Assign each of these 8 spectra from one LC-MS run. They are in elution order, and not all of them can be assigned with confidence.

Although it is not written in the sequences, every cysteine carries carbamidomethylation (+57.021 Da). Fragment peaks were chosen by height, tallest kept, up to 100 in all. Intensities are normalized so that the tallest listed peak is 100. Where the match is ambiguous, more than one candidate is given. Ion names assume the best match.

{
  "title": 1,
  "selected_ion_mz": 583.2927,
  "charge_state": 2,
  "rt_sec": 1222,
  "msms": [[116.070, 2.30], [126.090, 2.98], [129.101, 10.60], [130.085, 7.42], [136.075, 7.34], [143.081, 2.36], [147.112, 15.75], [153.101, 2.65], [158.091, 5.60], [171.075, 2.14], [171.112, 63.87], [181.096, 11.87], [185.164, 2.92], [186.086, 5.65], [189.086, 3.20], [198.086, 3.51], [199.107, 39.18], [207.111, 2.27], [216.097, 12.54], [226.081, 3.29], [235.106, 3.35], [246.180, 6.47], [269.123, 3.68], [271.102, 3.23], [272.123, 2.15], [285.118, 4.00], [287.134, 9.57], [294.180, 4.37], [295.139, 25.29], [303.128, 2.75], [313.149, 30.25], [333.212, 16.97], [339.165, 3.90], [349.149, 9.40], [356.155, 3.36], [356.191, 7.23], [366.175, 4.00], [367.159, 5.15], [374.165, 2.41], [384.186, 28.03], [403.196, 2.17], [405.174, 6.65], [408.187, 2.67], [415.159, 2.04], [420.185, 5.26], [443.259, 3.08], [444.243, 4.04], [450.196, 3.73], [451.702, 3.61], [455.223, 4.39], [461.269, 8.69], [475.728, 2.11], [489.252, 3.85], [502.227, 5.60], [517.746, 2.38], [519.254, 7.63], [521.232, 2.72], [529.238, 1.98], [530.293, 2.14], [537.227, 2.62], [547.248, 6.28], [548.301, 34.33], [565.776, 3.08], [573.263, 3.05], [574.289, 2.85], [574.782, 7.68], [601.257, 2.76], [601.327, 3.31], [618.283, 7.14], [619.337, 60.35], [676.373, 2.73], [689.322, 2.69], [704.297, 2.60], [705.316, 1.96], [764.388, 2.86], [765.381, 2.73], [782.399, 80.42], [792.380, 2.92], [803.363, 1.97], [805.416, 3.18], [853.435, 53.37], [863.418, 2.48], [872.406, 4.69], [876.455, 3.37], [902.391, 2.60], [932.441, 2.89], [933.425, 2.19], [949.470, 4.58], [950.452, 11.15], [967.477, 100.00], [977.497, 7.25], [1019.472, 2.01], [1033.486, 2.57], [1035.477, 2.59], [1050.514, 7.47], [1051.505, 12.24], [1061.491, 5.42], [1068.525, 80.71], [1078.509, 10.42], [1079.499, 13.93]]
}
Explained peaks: 147.11 (y1 +K), 246.18 (y2 +V), 333.21 (y3 +S), 461.27 (y4 +Q), 548.30 (y5 +S), 619.34 (y6 +A), 782.40 (y7 +Y), 853.44 (y8 +A), 967.48 (y9 +N), 1068.53 (y10 +T), 199.11 (b2 +PT), 313.15 (b3 +N), 384.19 (b4 +A), 547.25 (b5 +Y), 618.28 (b6 +A), 705.32 (b7 +S), 1019.47 (b10 +QSV), 129.10 (y1-H2O), 130.09 (y1-NH3), 443.26 (y4-H2O), 444.24 (y4-NH3), 530.29 (y5-H2O), 601.33 (y6-H2O), 764.39 (y7-H2O), 949.47 (y9-H2O), 950.45 (y9-NH3), 475.73 (y9-NH3(2+)), 1050.51 (y10-H2O), 1051.51 (y10-NH3), 181.10 (b2-H2O), 295.14 (b3-H2O), 366.18 (b4-H2O), 367.16 (b4-NH3), 529.24 (b5-H2O), 601.26 (b6-NH3), 902.39 (b9-H2O), 171.11 (a2), 356.19 (a4), 519.25 (a5), 574.29 (p-H2O(2+)), 574.78 (p-NH3(2+)), 158.09 (internal NA-CO), 186.09 (internal NA), 198.09 (internal TN-H2O), 207.11 (internal AY-CO), 216.10 (internal TN), 235.11 (internal AY), 269.12 (internal TNA-H2O), 285.12 (internal SQS-H2O), 287.13 (internal TNA), 303.13 (internal SQS), 349.15 (internal NAY), 374.17 (internal ASQS), 420.19 (internal NAYA), 450.20 (internal TNAY), 136.08 (imm. Y)
Suggested sequence: PTNAYASQSVK
Estimated probability: 99%
Other contenders: -
Error: -5.7 ppm
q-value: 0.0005
Protein match: TPR repeat-containing protein (Fjoh_0488, A5FMN9)
Precursor neutral mass: 1164.571 Da
Termini: one end was not made by the enzyme
Order not fixed by the main ion series: none

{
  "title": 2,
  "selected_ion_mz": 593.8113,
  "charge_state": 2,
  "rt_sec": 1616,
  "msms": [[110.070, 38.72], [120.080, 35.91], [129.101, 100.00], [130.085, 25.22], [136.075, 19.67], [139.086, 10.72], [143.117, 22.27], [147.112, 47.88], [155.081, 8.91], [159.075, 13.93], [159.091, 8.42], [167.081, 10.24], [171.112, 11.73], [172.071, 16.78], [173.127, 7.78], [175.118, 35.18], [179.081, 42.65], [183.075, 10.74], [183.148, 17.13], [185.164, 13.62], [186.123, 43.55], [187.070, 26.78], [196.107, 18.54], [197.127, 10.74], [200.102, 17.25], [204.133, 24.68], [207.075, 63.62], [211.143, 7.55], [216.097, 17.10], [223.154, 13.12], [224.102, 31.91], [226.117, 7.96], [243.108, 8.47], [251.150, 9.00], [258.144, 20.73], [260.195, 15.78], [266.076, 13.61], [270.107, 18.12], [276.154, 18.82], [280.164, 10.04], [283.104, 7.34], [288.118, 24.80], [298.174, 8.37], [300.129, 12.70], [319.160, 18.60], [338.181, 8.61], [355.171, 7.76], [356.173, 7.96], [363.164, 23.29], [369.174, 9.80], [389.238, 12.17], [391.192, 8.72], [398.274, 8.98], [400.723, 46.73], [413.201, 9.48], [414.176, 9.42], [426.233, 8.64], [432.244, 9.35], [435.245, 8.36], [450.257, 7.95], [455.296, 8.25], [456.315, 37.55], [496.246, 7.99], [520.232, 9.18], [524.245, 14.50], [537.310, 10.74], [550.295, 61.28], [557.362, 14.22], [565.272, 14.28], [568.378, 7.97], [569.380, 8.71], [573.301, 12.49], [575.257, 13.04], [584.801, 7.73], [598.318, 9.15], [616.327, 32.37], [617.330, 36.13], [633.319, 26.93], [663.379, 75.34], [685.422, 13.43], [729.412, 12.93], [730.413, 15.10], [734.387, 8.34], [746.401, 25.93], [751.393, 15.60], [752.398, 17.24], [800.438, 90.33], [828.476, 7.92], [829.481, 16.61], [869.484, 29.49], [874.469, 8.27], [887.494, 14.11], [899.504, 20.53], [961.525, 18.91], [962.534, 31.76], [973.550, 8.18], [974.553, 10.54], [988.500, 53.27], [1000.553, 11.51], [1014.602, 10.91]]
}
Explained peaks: 175.12 (y1 +R), 550.30 (y4 +FVE), 663.38 (y5 +I), 800.44 (y6 +H), 400.72 (y6(2+)), 899.50 (y7 +V), 450.26 (y7(2+)), 1000.55 (y8 +T), 187.07 (b2 +GE), 288.12 (b3 +T), 524.25 (b5 +VH), 270.11 (b3-H2O), 369.17 (b4-H2O), 159.08 (a2), 496.25 (a5), 584.80 (p-H2O(2+)), 338.18 (internal TVH), 110.07 (imm. H), 120.08 (imm. F)
Suggested sequence: GETVHIFVER
Estimated probability: 99%
Other contenders: -
Error: -5.2 ppm
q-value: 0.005
Protein match: 4-hydroxyphenylpyruvate dioxygenase (Fjoh_0729, A5FM06)
Precursor neutral mass: 1185.608 Da
Termini: one end was not made by the enzyme
Order not fixed by the main ion series: G1-E2, F7-E9

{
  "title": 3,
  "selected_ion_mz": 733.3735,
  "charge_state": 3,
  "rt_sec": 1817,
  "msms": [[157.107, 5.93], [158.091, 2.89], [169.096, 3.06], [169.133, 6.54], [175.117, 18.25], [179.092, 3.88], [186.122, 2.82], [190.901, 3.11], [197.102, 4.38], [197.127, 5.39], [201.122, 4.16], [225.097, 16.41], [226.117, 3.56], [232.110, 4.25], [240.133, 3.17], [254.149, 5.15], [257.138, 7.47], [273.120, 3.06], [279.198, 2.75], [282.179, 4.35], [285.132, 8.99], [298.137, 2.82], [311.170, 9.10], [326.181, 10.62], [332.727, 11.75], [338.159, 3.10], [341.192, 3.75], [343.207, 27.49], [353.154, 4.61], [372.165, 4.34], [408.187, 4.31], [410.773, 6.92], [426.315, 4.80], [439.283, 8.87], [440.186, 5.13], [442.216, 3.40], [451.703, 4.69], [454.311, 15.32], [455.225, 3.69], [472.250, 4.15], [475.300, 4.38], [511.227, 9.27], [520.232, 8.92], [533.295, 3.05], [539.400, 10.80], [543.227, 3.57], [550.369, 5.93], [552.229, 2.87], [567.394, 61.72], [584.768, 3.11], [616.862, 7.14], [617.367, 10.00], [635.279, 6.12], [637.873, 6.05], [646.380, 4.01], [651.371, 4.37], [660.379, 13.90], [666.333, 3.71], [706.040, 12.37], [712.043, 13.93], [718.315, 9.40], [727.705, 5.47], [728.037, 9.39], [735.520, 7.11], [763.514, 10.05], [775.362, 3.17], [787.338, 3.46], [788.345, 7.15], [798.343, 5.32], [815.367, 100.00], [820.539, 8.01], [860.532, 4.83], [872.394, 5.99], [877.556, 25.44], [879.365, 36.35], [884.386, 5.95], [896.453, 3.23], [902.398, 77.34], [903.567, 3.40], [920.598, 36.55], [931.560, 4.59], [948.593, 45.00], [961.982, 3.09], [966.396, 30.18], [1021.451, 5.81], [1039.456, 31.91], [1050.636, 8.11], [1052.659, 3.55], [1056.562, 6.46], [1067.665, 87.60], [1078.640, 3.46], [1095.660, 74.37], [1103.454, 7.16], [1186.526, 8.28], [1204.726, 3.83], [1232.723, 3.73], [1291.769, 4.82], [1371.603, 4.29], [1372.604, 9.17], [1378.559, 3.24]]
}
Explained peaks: 175.12 (y1 +R), 343.21 (y3 +PA), 472.25 (y4 +E), 635.28 (y5 +M[Dioxidation]), 879.37 (y7 +PM[Oxidation]), 440.19 (y7(2+)), 966.40 (y8 +S), 1103.45 (y9 +H), 552.23 (y9(2+)), 454.31 (b4), 567.39 (b5 +L), 332.73 (b6(2+) +P), 763.51 (b7 +V), 820.54 (b8 +G), 410.77 (b8(2+)), 877.56 (b9 +G), 439.28 (b9(2+)), 948.59 (b10 +A), 1095.66 (b11 +F), 1232.72 (b12 +H), 616.86 (b12(2+)), 660.38 (b13(2+) +S), 157.11 (y1-H2O), 158.09 (y1-NH3), 326.18 (y3-NH3), 455.23 (y4-NH3), 718.32 (y6-CH4SO), 815.37 (y7-CH4SO), 408.19 (y7-CH4SO(2+)), 902.40 (y8-CH4SO), 1039.46 (y9-CH4SO), 520.23 (y9-CH4SO(2+)), 543.23 (y9-H2O(2+)), 1186.53 (y10-CH4SO), 1371.60 (y13-CH4SO), 550.37 (b5-NH3), 860.53 (b9-NH3), 931.56 (b10-NH3), 1078.64 (b11-NH3), 651.37 (b13-H2O(2+)), 426.32 (a4), 539.40 (a5), 735.52 (a7), 920.60 (a10), 1067.67 (a11), 1204.73 (a12), 712.04 (p-CH4SO(3+)), 727.71 (p-NH3(3+)), 169.10 (internal PA), 169.13 (internal PV-CO), 197.10 (internal HS-CO), 197.13 (internal PV), 225.10 (internal HS), 254.15 (internal PVG), 257.14 (internal FH-CO), 285.13 (internal FH), 298.14 (internal EPA), 311.17 (internal PVGG), 372.17 (internal FHS), 617.37 (b12(2+) 13C), 728.04 (p-NH3(3+) 13C)
Suggested sequence: RALILPVGGAFHSPM[Oxidation]M[Dioxidation]EPAR
Estimated probability: 85%
Other contenders: none of these (15%)
Error: -6.8 ppm
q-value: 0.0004
Protein match: Malonyl CoA-acyl carrier protein transacylase (Fjoh_1730, A5FJ54)
Precursor neutral mass: 2197.099 Da
Order not fixed by the main ion series: R1-I4, P14-M15, P18-A19

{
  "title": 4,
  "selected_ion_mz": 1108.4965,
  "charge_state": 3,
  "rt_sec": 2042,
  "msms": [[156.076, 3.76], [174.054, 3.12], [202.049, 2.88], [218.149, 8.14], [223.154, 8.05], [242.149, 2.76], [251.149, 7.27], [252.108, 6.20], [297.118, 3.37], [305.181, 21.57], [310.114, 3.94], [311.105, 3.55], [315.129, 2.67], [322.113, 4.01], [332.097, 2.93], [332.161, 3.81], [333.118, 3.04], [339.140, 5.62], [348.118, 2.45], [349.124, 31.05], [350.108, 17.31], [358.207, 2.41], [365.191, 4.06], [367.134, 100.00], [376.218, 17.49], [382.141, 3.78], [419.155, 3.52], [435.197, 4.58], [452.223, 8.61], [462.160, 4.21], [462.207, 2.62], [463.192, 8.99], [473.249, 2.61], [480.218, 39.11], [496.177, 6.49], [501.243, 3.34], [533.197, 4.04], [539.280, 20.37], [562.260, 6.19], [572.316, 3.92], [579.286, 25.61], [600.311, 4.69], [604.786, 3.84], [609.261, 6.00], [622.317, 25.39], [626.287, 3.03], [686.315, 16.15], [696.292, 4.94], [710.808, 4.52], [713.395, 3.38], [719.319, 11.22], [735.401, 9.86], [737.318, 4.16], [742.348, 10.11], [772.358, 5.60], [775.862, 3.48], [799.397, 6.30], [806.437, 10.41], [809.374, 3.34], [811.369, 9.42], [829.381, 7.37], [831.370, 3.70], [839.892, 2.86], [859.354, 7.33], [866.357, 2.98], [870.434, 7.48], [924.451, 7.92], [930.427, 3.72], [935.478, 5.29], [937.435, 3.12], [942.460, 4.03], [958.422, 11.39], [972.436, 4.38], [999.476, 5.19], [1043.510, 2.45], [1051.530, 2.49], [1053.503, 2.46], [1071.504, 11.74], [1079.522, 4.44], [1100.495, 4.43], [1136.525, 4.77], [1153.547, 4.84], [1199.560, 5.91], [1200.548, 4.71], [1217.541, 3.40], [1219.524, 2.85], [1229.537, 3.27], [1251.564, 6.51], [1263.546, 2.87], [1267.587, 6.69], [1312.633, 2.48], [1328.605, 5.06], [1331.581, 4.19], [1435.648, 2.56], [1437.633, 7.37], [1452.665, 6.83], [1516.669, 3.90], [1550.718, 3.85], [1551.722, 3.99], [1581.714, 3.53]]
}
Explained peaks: 218.15 (y2 +AK), 305.18 (y3 +S), 376.22 (y4 +A), 539.28 (y5 +Y), 686.32 (y6 +M[Oxidation]), 799.40 (y7 +I), 870.43 (y8 +A), 999.48 (y9 +E), 1217.54 (y10 +W[Dioxidation]), 1331.58 (y11 +N), 1516.67 (y13 +GQ), 367.13 (b3 +DNH), 480.22 (b4 +I), 579.29 (b5 +V), 742.35 (b6 +Y), 829.38 (b7 +S), 942.46 (b8 +L), 1079.52 (b9 +H), 1251.56 (b11 +GD), 626.29 (b11(2+)), 1437.63 (b13 +GE), 719.32 (b13(2+)), 1550.72 (b14 +L), 775.86 (b14(2+)), 839.89 (b15(2+) +Q), 358.21 (y4-H2O), 622.32 (y6-CH4SO), 735.40 (y7-CH4SO), 806.44 (y8-CH4SO), 935.48 (y9-CH4SO), 1153.55 (y10-CH4SO), 1267.59 (y11-CH4SO), 1452.67 (y13-CH4SO), 1581.71 (y14-CH4SO), 349.12 (b3-H2O), 350.11 (b3-NH3), 462.21 (b4-H2O), 463.19 (b4-NH3), 562.26 (b5-NH3), 811.37 (b7-H2O), 924.45 (b8-H2O), 710.81 (b13-NH3(2+)), 831.37 (b15-NH3(2+)), 339.14 (a3), 452.22 (a4), 1051.53 (a9), 223.15 (internal HI-CO), 242.15 (internal LQ), 251.15 (internal HI), 252.11 (internal NH), 297.12 (internal QEG-H2O), 310.11 (internal HGD), 311.11 (internal M[Oxidation]Y), 315.13 (internal QEG), 332.16 (internal AIM[Oxidation]), 333.12 (internal NW[Dioxidation]), 348.12 (internal W[Dioxidation]E), 365.19 (internal NHI), 382.14 (internal M[Oxidation]YA), 419.16 (internal W[Dioxidation]EA), 462.16 (internal NW[Dioxidation]E), 501.24 (internal YSLH), 533.20 (internal NW[Dioxidation]EA), 1551.72 (b14 13C)
Suggested sequence: DNHIVYSLHGDGELQEGQNW[Dioxidation]EAIM[Oxidation]YASAK
Estimated probability: 90%
Other contenders: -
Error: -4.8 ppm
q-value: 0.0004
Protein match: Transketolase domain protein (Fjoh_0048, A5FNX7)
Precursor neutral mass: 3322.468 Da
Order not fixed by the main ion series: D1-H3, G10-D11, G12-E13, G17-Q18, A28-K29

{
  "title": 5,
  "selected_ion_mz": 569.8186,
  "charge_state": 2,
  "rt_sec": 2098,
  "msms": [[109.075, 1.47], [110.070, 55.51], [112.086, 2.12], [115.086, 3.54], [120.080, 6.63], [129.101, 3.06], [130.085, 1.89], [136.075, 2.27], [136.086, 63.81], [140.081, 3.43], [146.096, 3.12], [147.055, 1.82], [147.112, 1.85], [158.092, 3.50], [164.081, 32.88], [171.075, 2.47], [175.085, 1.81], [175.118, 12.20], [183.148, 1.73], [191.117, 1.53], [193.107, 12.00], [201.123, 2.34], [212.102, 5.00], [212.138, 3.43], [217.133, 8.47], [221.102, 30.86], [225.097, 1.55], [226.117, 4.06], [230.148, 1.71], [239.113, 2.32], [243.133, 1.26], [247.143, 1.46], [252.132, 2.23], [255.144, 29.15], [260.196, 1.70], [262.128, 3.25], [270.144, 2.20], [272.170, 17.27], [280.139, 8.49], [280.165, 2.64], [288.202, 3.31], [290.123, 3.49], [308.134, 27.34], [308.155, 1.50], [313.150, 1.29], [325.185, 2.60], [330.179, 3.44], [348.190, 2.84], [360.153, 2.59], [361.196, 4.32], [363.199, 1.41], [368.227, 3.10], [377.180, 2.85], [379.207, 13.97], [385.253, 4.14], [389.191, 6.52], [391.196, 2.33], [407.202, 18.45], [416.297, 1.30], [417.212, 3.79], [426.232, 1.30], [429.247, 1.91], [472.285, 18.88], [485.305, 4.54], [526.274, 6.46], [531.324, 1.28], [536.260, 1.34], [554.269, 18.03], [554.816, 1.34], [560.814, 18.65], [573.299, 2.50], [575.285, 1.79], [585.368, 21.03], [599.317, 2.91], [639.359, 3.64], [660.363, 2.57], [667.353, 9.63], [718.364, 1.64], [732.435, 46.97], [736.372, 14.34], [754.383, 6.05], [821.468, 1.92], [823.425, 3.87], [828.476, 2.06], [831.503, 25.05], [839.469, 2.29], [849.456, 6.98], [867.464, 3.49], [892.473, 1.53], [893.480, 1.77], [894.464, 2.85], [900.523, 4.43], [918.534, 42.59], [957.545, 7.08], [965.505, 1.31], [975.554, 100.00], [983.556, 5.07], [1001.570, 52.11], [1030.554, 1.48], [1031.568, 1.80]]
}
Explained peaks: 175.12 (y1 +R), 272.17 (y2 +P), 385.25 (y3 +L), 472.29 (y4 +S), 585.37 (y5 +I), 732.44 (y6 +F), 831.50 (y7 +V), 918.53 (y8 +S), 975.55 (y9 +G), 164.08 (b1 +[Delta:H(2)C(2)]-H), 221.10 (b2 +G), 308.13 (b3 +S), 407.20 (b4 +V), 554.27 (b5 +F), 667.35 (b6 +I), 754.38 (b7 +S), 867.46 (b8 +L), 158.09 (y1-NH3), 255.14 (y2-NH3), 368.23 (y3-NH3), 900.52 (y8-H2O), 957.55 (y9-H2O), 290.12 (b3-H2O), 389.19 (b4-H2O), 536.26 (b5-H2O), 736.37 (b7-H2O), 849.46 (b8-H2O), 136.09 (a1), 193.11 (a2), 280.14 (a3), 379.21 (a4), 526.27 (a5), 639.36 (a6), 839.47 (a8), 560.81 (p-H2O(2+)), 201.12 (internal IS), 247.14 (internal VF), 330.18 (internal FIS-H2O), 348.19 (internal FIS), 391.20 (internal GSVF), 110.07 (imm. H), 112.09 (imm. R-NH3), 120.08 (imm. F)
Suggested sequence: [Delta:H(2)C(2)]-HGSVFISLPR
Estimated probability: 85%
Other contenders: none of these (15%)
Error: -6.0 ppm
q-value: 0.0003
Protein match: DNA topoisomerase 1 (topA, A5FIU3)
Precursor neutral mass: 1137.623 Da
Order not fixed by the main ion series: none

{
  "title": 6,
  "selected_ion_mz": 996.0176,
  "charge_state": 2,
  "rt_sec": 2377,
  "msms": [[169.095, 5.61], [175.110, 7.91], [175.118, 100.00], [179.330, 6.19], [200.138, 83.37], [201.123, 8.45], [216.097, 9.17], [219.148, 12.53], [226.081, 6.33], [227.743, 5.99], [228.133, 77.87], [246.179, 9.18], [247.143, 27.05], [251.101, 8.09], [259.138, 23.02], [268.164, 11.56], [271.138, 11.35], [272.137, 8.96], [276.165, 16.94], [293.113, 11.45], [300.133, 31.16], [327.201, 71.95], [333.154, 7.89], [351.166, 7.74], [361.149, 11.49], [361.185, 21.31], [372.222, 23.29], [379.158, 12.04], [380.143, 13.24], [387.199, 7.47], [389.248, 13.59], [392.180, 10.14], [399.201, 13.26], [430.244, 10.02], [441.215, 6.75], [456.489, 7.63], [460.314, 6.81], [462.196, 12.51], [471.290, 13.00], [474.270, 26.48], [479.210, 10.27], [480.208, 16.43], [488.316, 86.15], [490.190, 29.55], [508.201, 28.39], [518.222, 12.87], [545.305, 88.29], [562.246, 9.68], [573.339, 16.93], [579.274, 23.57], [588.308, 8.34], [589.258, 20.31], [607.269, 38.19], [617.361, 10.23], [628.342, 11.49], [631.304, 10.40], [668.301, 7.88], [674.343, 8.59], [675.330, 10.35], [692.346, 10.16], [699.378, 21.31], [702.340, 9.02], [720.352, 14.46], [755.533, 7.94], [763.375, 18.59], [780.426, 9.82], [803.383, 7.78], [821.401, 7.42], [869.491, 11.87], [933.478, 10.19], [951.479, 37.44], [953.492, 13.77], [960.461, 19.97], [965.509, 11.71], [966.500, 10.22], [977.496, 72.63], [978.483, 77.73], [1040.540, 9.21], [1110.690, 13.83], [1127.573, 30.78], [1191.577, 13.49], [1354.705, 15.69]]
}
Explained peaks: 246.18 (y2 +VK), 545.31 (y4 +PW[Oxidation]), 692.35 (y5 +M[Oxidation]), 763.38 (y6 +A), 933.48 (y8 +AV), 1191.58 (y11 +SGN), 228.13 (b2 +NI), 327.20 (b3 +V), 474.27 (b4 +F), 573.34 (b5 +V), 430.24 (y3-H2O), 628.34 (y5-CH4SO), 699.38 (y6-CH4SO), 1127.57 (y11-CH4SO), 1354.71 (y13-CH4SO), 869.49 (b8-H2O), 1040.54 (b10-H2O), 200.14 (a2), 361.19 (internal FVN), 399.20 (internal PW[Oxidation]V)
Suggested sequence: NIVFVNISGNAVAM[Oxidation]PW[Oxidation]VK
Estimated probability: 70%
Other contenders: none of these (30%)
Precursor neutral mass: 1990.021 Da

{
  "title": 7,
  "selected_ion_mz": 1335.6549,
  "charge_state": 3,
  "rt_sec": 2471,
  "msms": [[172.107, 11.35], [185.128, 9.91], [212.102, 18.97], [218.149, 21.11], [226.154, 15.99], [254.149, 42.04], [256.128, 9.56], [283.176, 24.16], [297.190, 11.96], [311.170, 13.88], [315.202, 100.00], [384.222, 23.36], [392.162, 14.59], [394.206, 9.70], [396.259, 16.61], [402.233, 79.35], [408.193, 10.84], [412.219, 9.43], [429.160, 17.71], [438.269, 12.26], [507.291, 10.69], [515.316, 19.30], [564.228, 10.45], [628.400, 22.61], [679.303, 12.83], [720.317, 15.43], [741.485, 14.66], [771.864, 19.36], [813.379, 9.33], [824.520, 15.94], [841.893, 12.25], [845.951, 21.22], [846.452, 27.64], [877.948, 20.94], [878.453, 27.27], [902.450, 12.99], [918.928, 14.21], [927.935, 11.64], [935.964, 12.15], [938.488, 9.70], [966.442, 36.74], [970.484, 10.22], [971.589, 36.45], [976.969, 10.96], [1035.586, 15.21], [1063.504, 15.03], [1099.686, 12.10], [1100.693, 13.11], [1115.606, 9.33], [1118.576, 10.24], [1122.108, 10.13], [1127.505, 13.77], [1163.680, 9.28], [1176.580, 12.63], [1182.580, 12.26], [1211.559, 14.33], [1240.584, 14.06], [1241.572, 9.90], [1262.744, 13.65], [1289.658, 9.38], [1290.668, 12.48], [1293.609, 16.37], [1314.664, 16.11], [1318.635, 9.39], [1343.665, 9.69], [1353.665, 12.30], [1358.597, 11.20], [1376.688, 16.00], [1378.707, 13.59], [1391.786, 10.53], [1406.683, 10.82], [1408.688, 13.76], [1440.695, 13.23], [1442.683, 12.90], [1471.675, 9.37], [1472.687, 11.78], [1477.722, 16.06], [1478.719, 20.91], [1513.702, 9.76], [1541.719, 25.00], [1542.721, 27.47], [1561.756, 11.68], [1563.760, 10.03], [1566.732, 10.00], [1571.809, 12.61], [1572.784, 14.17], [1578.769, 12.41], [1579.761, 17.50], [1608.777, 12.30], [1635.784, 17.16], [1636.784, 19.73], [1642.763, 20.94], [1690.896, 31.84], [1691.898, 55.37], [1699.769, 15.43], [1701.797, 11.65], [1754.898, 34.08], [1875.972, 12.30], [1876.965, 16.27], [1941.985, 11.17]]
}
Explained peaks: 218.15 (y2 +AK), 315.20 (y3 +P), 402.23 (y4 +S), 515.32 (y5 +L), 628.40 (y6 +L), 741.49 (y7 +I), 1035.59 (y9 +FM[Oxidation]), 1163.68 (y10 +K), 1754.90 (y15), 877.95 (y15(2+)), 970.48 (y17(2+) +AN), 679.30 (b12(2+)), 1541.72 (b14 +IA), 1642.76 (b15 +T), 976.97 (b19(2+)), 297.19 (y3-H2O), 384.22 (y4-H2O), 824.52 (y8-CH4SO), 971.59 (y9-CH4SO), 1099.69 (y10-CH4SO), 1262.74 (y11-CH4SO), 1391.79 (y12-CH4SO), 1690.90 (y15-CH4SO), 845.95 (y15-CH4SO(2+)), 1875.97 (y17-CH4SO), 938.49 (y17-CH4SO(2+)), 813.38 (b15-NH3(2+)), 918.93 (b18-NH3(2+)), 212.10 (internal GPG), 254.15 (internal PGV), 256.13 (internal TGP), 311.17 (internal GPGV), 408.19 (internal MYI), 429.16 (internal PSDE), 438.27 (internal PGVIA), 720.32 (internal PSDEYK), 846.45 (y15-CH4SO(2+) 13C), 878.45 (y15(2+) 13C), 1100.69 (y10-CH4SO 13C), 1542.72 (b14 13C), 1691.90 (y15-CH4SO 13C), 1876.97 (y17-CH4SO 13C)
Suggested sequence: GNGASMYIRPFM[Dioxidation]IATGPGVIANPSDEYKFM[Oxidation]ILLSPAK
Estimated probability: 25%
Other contenders: GNGASM[Dioxidation]YIRPFMIATGPGVIANPSDEYKFM[Oxidation]ILLSPAK (10%); none of these (65%)
Precursor neutral mass: 4003.943 Da

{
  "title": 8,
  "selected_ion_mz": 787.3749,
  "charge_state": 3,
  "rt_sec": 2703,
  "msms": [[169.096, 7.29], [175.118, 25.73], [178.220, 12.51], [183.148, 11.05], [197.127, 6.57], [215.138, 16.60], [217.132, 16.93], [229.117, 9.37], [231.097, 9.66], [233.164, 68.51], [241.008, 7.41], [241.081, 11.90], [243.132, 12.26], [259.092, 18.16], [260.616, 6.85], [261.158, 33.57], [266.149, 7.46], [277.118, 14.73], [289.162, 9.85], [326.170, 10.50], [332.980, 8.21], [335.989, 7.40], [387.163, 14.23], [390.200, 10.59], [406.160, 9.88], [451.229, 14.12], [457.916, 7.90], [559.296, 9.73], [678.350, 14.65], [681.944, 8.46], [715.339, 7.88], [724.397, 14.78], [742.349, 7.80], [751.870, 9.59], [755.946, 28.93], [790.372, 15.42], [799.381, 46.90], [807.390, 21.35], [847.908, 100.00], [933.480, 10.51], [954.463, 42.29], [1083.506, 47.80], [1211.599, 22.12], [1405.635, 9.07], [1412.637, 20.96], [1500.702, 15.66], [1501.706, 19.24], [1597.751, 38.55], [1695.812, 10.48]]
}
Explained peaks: 175.12 (y1 +R), 451.23 (y3 +FE), 678.35 (y5 +NL), 807.39 (y6 +E), 954.46 (y7 +F), 1083.51 (y8 +E), 1211.60 (y9 +K), 715.34 (y10(2+) +W[Dioxidation]), 1500.70 (y11 +A), 1597.75 (y12 +P), 799.38 (y12(2+)), 847.91 (y13(2+) +P), 261.16 (b2 +FL), 390.20 (b3 +E), 790.37 (y6-NH3), 1412.64 (y10-NH3), 233.16 (a2), 169.10 (internal PA), 215.14 (internal LE-CO), 231.10 (internal EE-CO), 241.08 (internal EE-H2O), 243.13 (internal LE), 259.09 (internal EE), 266.15 (internal PPA), 277.12 (internal EF), 387.16 (internal PAW[Dioxidation]), 406.16 (internal EEF), 1501.71 (y11 13C)
Suggested sequence: FLEEFPPAW[Dioxidation]KEFENLFER
Estimated probability: 90%
Other contenders: -
Error: -5.6 ppm
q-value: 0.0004
Protein match: NADH-quinone oxidoreductase subunit D (nuoD, A5FKI7)
Precursor neutral mass: 2359.103 Da
Order not fixed by the main ion series: F1-L2, E4-F5, N14-L15, F16-E17

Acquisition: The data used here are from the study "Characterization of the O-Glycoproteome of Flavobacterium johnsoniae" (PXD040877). The sample derives from Flavobacterium johnsoniae UW101. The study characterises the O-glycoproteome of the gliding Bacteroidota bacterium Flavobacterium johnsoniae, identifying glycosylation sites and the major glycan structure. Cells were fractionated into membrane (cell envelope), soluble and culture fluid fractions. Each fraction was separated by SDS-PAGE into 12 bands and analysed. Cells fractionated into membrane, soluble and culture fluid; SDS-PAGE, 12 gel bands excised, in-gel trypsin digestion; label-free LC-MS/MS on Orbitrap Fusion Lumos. Recorded for this sample: strain: UW101; material: soluble fraction; extract: SDS-PAGE gel bands, trypsin digest. Digested with trypsin. Measured on Orbitrap Fusion Lumos.